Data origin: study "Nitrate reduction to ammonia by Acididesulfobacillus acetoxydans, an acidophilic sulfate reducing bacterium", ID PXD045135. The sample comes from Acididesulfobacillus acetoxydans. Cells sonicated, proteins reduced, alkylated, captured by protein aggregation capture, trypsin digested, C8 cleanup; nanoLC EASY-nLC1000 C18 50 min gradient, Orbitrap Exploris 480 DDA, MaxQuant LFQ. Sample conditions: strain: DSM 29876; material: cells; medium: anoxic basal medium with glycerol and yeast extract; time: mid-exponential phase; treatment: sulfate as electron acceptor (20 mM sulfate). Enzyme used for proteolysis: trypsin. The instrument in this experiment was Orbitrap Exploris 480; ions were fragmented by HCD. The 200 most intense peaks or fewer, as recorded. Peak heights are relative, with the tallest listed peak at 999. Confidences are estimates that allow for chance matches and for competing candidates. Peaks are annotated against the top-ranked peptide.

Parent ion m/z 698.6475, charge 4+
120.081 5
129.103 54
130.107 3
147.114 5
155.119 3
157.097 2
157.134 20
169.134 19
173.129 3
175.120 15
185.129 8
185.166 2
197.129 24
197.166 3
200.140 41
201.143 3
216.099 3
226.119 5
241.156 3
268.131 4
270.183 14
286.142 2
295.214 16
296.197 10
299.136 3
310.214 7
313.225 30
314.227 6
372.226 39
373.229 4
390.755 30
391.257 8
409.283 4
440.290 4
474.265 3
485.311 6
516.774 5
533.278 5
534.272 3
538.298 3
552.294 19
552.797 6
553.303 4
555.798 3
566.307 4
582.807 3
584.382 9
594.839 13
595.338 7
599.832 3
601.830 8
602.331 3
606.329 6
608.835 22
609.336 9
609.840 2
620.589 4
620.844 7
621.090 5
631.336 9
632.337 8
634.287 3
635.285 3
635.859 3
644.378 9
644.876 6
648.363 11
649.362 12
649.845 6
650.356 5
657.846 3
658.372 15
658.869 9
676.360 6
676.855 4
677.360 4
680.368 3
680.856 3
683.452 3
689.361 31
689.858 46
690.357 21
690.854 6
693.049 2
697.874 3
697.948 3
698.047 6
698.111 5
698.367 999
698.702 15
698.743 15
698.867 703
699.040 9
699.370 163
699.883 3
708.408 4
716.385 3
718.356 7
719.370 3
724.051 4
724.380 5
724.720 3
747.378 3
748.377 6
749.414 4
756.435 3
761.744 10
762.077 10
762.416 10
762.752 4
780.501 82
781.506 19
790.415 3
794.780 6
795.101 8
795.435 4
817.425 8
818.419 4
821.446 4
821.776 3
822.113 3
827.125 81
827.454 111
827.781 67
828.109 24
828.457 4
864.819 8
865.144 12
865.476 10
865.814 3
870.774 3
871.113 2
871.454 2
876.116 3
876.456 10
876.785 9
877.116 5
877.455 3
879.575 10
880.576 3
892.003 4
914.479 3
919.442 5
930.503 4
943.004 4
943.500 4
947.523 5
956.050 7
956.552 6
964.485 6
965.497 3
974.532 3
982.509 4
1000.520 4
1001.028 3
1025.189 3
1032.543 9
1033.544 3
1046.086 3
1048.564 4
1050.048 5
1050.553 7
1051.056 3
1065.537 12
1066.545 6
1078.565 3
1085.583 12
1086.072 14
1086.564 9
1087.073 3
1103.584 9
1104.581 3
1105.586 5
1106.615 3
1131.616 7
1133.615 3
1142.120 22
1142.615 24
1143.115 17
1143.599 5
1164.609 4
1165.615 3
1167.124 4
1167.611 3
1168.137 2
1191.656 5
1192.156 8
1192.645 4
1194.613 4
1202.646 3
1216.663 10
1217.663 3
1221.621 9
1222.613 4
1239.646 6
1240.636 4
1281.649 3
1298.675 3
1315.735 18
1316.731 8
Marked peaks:
y1 +K 147.11
y6 718.36
y7 +V 817.43
y8 +F 964.49
y9 +T 1065.54
y9++ 533.28
y10 +V 1164.61
y10++ 582.81
y13++ +GPI 716.39
y17++ 943.00
y18++ +D 1000.52
y19++ +V 1050.05
y20++ +A 1085.58
y20+++ 724.05
y21++ +I 1142.12
y21+++ 761.74
y22++ +V 1191.66
y22+++ 794.78
y23+++ +P 827.13
y23++++ 620.59
y24+++ +I 864.82
b2 +AK 200.14
b3 +I 313.23
y1-H2O 129.10
y21-NH3++ 1133.62
b3-H2O 295.21
b3-NH3 296.20
b4-NH3++ 197.13
b15-NH3++ 749.41
internal-AVD 286.14
internal-IPV 310.21
immonium F 120.08
y1-H2O M+1 130.11
b2 M+1 201.14
b3 M+1 314.23
y23++++ M+1 620.84
y23++++ M+2 621.09
y20+++ M+1 724.38
y20+++ M+2 724.72
y21+++ M+1 762.08
y21+++ M+2 762.42
y21+++ M+3 762.75
y23+++ M+1 827.45
y23+++ M+2 827.78
y23+++ M+3 828.11
y17++ M+1 943.50
y8 M+1 965.50
y18++ M+1 1001.03
y19++ M+1 1050.55
y19++ M+2 1051.06
y9 M+1 1066.55
y21++ M+1 1142.62
y21++ M+2 1143.12
y10 M+1 1165.62
y22++ M+1 1192.16
First choice: AKIPVIAVDRPAEGPIVTFVGRDNEK
Conf.: 99%
Modifications: none
Calculated mass: 2790.5392 Da
Error: +7.8 ppm
Bond coverage: 15 of 25
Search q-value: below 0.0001
Source protein: D-ribose-binding protein (DEACI_0955, A0A8S0W7J6)
Position in protein: 127-152
Organism: Acididesulfobacillus acetoxydans
Further peaks fit a co-eluting peptide: AIKEGKFAEEIVPVVIPQK (3+, m/z 699.08): b2 185.13, y3 372.23, y4 485.31, y5 584.38, y6 683.45, y7 780.50, y8 879.58, b9 974.53, b10 1103.58, b11 1216.66, b12 1315.74